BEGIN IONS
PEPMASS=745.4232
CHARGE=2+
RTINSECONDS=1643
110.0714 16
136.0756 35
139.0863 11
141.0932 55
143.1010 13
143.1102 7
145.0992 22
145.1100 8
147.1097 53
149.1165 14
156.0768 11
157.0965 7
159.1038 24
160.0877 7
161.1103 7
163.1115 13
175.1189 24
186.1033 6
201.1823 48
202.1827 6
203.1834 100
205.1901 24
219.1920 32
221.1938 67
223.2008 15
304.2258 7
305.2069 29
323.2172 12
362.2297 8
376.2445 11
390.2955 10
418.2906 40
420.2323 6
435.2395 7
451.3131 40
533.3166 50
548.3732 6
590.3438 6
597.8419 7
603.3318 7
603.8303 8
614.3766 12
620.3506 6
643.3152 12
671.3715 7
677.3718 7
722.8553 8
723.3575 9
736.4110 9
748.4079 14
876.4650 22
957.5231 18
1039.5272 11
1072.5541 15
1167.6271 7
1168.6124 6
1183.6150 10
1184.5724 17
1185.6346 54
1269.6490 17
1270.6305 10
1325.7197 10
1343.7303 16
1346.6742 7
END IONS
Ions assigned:
imm. Y	136.0756
a1	390.2955
b1	418.2906
y1	451.3131
b2	533.3166
y2	614.3766
b3	620.3506
b4	677.3718
precursor-H2O++	736.4110
b5	748.4079
b6	876.4650
y6	957.5231
b7	1039.5272
y7	1072.5541
Likeliest peptide: (itraq8)-LDSGAQYK(itraq8) (high, 99%)
Modifications: an iTRAQ 8-plex tag on the N-terminus and an iTRAQ 8-plex tag on K8 | Monoisotopic mass: 1488.8398 Da | Precursor error: -5.3 ppm | Backbone bonds with an ion: 7 of 7 | Protein: Xaa-Pro aminopeptidase 2 (C7M84_012074, A0A423UA16) | Position in protein: 345-352 | Protein's organism: Penaeus vannamei | Measured neutral mass: 1488.832 Da | Termini: one end was not made by the enzyme

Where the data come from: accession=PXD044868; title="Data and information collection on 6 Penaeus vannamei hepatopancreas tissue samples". The analysed material came from Penaeus vannamei. Experimental condition: material: hepatopancreas; treatment: white spot syndrome virus infection; time: 12 h post infection. Digestion of the proteins employed trypsin. For these measurements the instrument was Q Exactive HF.